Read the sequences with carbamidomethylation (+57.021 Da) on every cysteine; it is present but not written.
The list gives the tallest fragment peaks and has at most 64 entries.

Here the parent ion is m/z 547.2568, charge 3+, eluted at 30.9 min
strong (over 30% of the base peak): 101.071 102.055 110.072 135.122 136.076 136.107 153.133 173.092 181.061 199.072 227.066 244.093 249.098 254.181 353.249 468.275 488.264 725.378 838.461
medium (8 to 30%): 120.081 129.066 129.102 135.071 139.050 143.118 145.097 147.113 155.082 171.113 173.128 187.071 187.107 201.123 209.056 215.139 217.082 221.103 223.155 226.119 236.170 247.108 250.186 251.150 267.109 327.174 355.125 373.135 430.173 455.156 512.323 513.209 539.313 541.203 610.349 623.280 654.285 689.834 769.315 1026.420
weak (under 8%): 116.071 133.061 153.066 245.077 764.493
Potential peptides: {"EDQYEHLDAADVTK(+6.02)": "99%"}
Calculated mass: 1638.7469 Da | Matched intensity: 66% | Cleavages seen: 11 of 13 | Protein's organism: Mus musculus | Measured neutral mass: 1638.749 Da
Assigned peaks:
m/z 153.133: y1
m/z 254.181: y2
m/z 353.249: y3
m/z 468.275: y4
m/z 539.313: y5
m/z 610.349: y6
m/z 725.378: y7
m/z 838.461: y8
m/z 488.264: y9++
m/z 245.077: b2
m/z 373.135: b3
m/z 135.122: y1-H2O
m/z 136.107: y1-NH3
m/z 236.170: y2-H2O
m/z 689.834: y12-NH3++
m/z 227.066: b2-H2O
m/z 355.125: b3-H2O
m/z 102.055: a1
m/z 217.082: a2
m/z 173.128: int(VT-CO)
m/z 187.071: int(DA)
m/z 201.123: int(VT)
m/z 223.155: int(HL-CO)
m/z 244.093: int(DQ)
m/z 249.098: int(EH-H2O)
m/z 251.150: int(HL)
m/z 267.109: int(EH)
m/z 430.173: int(YEH)
m/z 101.071: imm(Q)
m/z 110.072: imm(H)
m/z 136.076: imm(Y)

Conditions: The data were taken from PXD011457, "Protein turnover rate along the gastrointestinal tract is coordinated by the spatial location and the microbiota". Source organism: Mus musculus. Conditions of this sample: treatment: germ-free. The peptides come from proteins digested with trypsin. Fragmentation technique: HCD.